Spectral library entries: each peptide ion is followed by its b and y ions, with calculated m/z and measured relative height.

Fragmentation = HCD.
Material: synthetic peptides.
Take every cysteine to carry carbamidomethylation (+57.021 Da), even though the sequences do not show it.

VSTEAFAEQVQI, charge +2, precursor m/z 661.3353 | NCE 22
132.102	36	y1
260.160	100	y2
359.229	34	y3
487.287	31	y4
488.235	37	b5
616.330	20	y5
635.304	71	b6
687.367	39	y6
706.341	32	b7
834.436	28	y7
835.383	29	b8
963.442	75	b9
1062.510	81	b10
1190.569	19	b11

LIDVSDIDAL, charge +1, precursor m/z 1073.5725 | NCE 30
203.139	3	y2
227.175	28	b2
318.166	3	y3
342.202	100	b3
441.271	22	b4
528.303	11	b5
643.330	35	b6
756.414	6	b7
871.441	5	b8
942.478	4	b9

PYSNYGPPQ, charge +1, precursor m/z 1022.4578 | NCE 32
147.076	4	y1
244.129	31	y2
261.123	6	b2
341.182	100	y3
348.155	6	b3
398.203	18	y4
462.198	10	b4
561.267	4	y5
625.262	7	b5
682.283	3	b6
779.336	5	b7